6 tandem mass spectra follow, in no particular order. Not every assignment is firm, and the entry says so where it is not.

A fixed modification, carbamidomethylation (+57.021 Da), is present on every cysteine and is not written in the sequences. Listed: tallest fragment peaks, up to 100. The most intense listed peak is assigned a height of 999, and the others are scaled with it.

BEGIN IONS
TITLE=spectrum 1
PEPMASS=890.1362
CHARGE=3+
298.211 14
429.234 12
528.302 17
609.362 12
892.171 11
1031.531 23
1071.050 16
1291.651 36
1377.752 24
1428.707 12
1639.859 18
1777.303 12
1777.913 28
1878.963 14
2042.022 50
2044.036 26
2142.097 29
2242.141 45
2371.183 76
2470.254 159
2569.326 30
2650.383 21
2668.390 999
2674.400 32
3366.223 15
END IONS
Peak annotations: 1031.531 -> y9, 1291.651 -> y11 +PY, 1428.707 -> y12 +H, 1777.913 -> y15 +HVL, 1878.963 -> y16 +T, 2042.022 -> y17 +Y, 1071.050 -> y18++ +V, 2242.141 -> y19 +T, 2371.183 -> y20 +E, 2470.254 -> y21 +V, 2569.326 -> y22 +V, 298.211 -> b3 +VVV, 528.302 -> b5 +ET, 1377.752 -> b12, 609.362 -> b6-H2O, 2668.390 -> precursor, 429.234 -> int. VVET
Best match: VVVETVYTHVLHPYPTQITQSEK (confident, 99%)

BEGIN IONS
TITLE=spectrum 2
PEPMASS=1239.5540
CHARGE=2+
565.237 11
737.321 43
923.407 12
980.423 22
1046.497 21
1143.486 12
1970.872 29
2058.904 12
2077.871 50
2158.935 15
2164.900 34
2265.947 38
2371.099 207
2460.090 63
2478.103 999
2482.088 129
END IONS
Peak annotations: 565.237 -> y4, 737.321 -> y6 +TA, 923.407 -> y7 +W, 980.423 -> y8 +G, 1143.486 -> y9 +Y, 2077.871 -> y17, 2164.900 -> y18 +S, 2265.947 -> y19 +T, 1046.497 -> b9, 2478.103 -> precursor
Best match: LVTSP[Oxidation]CCIVTSTYGWTANM[Oxidation]ER (tentative, 40%)

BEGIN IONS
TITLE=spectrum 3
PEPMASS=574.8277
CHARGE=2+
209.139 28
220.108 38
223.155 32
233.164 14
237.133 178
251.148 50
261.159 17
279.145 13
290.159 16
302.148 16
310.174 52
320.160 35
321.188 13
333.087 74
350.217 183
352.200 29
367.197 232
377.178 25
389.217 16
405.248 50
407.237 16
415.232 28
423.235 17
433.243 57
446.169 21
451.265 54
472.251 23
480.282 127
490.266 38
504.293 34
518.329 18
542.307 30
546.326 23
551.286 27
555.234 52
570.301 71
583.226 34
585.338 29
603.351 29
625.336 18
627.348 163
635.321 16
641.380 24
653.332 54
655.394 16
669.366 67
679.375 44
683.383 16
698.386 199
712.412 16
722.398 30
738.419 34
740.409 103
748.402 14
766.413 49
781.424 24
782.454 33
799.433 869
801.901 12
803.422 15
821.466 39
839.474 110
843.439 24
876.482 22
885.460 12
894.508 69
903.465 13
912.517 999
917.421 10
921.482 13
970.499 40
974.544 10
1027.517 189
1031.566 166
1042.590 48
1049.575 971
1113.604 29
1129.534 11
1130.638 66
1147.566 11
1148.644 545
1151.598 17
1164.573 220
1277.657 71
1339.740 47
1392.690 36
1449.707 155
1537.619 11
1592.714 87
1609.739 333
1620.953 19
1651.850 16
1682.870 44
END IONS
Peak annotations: 310.174 -> y2 +YK, 367.197 -> y3 +G, 480.282 -> y4 +L, 627.348 -> y5 +F, 698.386 -> y6 +A, 799.433 -> y7 +T, 912.517 -> y8 +L, 1049.575 -> y9 +H, 237.133 -> b2 +VH, 350.217 -> b3 +L, 451.265 -> b4 +T, 669.366 -> b6 +AF, 782.454 -> b7 +L, 839.474 -> b8 +G, 781.424 -> y7-H2O, 894.508 -> y8-H2O, 1031.566 -> y9-H2O, 504.293 -> b5-H2O, 821.466 -> b8-H2O, 209.139 -> a2, 641.380 -> a6, 1148.644 -> precursor, 223.155 -> int. HL-CO, 233.164 -> int. FL-CO, 251.148 -> int. HL, 261.159 -> int. FL, 302.148 -> int. TAF-H2O, 320.160 -> int. TAF, 352.200 -> int. HLT, 389.217 -> int. AFLG, 423.235 -> int. HLTA, 433.243 -> int. LTAF
Best match: VHLTAFLGYK (confident, 99%)

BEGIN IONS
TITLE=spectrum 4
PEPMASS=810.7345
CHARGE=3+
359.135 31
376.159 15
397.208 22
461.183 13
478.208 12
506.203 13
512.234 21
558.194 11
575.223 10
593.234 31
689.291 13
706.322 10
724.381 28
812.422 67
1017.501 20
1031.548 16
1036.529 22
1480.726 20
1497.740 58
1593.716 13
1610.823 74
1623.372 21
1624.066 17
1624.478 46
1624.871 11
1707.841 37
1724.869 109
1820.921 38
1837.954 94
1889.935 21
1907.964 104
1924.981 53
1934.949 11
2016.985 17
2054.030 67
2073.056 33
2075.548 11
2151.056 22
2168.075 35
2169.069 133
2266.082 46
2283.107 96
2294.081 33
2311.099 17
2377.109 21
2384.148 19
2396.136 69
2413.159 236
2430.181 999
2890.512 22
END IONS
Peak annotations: 397.208 -> y3 +YSK, 512.234 -> y4 +D, 724.381 -> y6 +LV, 1031.548 -> y9 +GHI, 1497.740 -> y13, 1610.823 -> y14 +L, 1724.869 -> y15 +N, 1837.954 -> y16 +L, 1924.981 -> y17 +S, 1036.529 -> y18++ +F, 2169.069 -> y19 +N[Ammonia-loss], 2283.107 -> y20 +N, 359.135 -> b3 +FNN[Ammonia-loss], 506.203 -> b4 +F, 593.234 -> b5 +S, 706.322 -> b6 +L, 1593.716 -> b14, 1017.501 -> b18++, 1480.726 -> y13-NH3, 1707.841 -> y15-NH3, 1820.921 -> y16-NH3, 1907.964 -> y17-NH3, 2054.030 -> y18-H2O, 2151.056 -> y19-H2O, 575.223 -> b5-H2O, 689.291 -> b6-NH3, 2266.082 -> b20-H2O, 478.208 -> a4, 2430.181 -> precursor
Best match: FNN[Ammonia-loss]FSLNLNTNHGHILVDYSK (tentative, 40%) / FN[Ammonia-loss]NFSLNLNTNHGHILVDYSK (doubtful, 30%)

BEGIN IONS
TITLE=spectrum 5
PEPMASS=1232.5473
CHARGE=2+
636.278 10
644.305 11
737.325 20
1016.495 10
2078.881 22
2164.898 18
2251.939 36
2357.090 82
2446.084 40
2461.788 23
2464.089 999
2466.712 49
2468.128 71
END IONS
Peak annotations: 636.278 -> y5, 737.325 -> y6 +T, 2164.898 -> y18, 2251.939 -> y19 +S, 644.305 -> b6, 1016.495 -> b9 +CIV, 2464.089 -> precursor
Best match: LVSSPCCIVTSTYGW[Oxidation]TANM[Oxidation]ER (doubtful, 35%)

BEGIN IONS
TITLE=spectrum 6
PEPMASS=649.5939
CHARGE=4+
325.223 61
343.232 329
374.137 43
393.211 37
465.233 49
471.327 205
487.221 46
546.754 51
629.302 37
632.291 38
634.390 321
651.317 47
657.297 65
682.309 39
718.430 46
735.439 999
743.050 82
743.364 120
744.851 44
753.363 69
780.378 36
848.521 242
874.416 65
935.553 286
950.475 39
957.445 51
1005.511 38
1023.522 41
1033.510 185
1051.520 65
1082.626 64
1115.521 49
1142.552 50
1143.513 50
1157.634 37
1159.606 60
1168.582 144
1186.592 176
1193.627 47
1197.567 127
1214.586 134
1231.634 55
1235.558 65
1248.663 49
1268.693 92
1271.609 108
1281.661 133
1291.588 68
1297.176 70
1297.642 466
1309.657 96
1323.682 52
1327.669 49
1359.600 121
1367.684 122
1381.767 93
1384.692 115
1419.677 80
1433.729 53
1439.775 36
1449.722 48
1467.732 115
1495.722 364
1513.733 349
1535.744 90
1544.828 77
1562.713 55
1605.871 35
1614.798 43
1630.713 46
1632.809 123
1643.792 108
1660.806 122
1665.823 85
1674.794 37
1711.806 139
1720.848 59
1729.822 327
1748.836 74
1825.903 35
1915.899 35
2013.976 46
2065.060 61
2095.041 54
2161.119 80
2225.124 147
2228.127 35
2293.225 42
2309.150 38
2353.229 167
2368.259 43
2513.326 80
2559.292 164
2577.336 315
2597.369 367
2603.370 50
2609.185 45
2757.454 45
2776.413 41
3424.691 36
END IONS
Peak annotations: 343.232 -> y3 +PVK, 471.327 -> y4 +K, 634.390 -> y5 +Y, 735.439 -> y6 +T, 848.521 -> y7 +I, 935.553 -> y8 +S, 1082.626 -> y9 +F, 1268.693 -> y11 +GE, 1381.767 -> y12 +L, 1544.828 -> y13 +Y, 2225.124 -> y19, 2353.229 -> y20 +K, 1051.520 -> b9, 1214.586 -> b10 +Y, 1327.669 -> b11 +L, 1384.692 -> b12 +G, 1513.733 -> b13 +E, 1660.806 -> b14 +F, 874.416 -> b15++ +S, 325.223 -> y3-H2O, 2161.119 -> y19-CH4SO, 1033.510 -> b9-H2O, 1197.567 -> b10-NH3, 1309.657 -> b11-H2O, 1495.722 -> b13-H2O, 1729.822 -> b15-H2O, 1023.522 -> a9, 1186.592 -> a10, 1632.809 -> a14, 374.137 -> int. PEM[Oxidation], 393.211 -> int. TYK, 465.233 -> int. SITY, 487.221 -> int. PEM[Oxidation]I
Best match: EIKPEM[Oxidation]IGHYLGEFSITYKPVK (fairly confident, 95%)

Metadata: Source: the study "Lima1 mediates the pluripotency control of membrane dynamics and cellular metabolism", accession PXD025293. Sample organism: Mus musculus. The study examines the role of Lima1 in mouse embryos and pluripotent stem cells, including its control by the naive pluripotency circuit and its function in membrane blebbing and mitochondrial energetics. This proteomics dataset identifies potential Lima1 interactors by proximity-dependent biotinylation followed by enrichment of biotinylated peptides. Digestion: trypsin. Acquisition instrument: timsTOF Pro. Note that fragments of known charge are reported as if singly charged.